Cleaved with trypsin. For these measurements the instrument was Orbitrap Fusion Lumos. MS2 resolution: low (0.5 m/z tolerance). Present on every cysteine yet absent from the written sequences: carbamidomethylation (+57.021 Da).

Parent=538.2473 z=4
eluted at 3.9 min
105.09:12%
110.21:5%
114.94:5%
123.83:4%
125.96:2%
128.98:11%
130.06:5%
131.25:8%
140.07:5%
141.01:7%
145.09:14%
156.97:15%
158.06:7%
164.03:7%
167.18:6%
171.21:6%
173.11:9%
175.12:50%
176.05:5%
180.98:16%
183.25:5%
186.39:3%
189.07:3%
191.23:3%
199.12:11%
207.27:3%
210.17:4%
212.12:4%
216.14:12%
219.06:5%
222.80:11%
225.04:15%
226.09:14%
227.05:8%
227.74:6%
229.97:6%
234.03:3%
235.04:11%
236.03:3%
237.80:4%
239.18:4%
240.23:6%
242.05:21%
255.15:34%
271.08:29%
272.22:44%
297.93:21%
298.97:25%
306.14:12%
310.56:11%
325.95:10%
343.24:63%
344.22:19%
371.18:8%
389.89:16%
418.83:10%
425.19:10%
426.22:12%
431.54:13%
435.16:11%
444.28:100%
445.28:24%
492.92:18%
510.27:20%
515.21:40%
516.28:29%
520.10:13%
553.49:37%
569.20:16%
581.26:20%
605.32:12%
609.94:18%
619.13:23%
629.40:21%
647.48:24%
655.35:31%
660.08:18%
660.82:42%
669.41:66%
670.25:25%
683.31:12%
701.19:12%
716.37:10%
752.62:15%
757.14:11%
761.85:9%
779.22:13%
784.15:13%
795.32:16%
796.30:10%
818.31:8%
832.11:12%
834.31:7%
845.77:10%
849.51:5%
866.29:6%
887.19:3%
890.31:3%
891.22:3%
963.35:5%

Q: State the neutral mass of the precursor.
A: Using (m/z − 1.00728) × 4, the mass is 2148.960 Da.

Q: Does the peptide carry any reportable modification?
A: No, none.

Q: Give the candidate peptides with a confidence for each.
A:
1. SQDSQHTPHSMTPSNATAPR (99%)

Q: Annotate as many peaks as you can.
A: y4 at 444.28 | b12(2+) at 669.41 | y3 at 343.24 | y1 at 175.12 | y2 at 272.22 | y5 at 515.21 | b10(2+) at 553.49 | y2-17 at 255.15 | a6 at 655.35 | y4 13C at 445.28 | b11(2+) at 619.13 | y6 at 629.40 | b11-18(2+) at 609.94 | b6 at 683.31 | y4-18 at 426.22 | b2 at 216.14 | b2-17 at 199.12 | y4(2+) at 222.80 | y7 at 716.37 | b15(2+) at 818.31 | H immonium at 110.21

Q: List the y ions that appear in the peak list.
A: y1, y2, y3, y4, y5, y6 and y7.

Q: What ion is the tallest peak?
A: Ion: y4. m/z: 444.28. Corresponds to the last 4 residues (TAPR), charge 1+.

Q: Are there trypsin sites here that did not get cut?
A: Missed sites: 0.

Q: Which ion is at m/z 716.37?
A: The annotation at m/z 716.37 is y7, which stands for the last 7 residues (SNATAPR), charge 1+.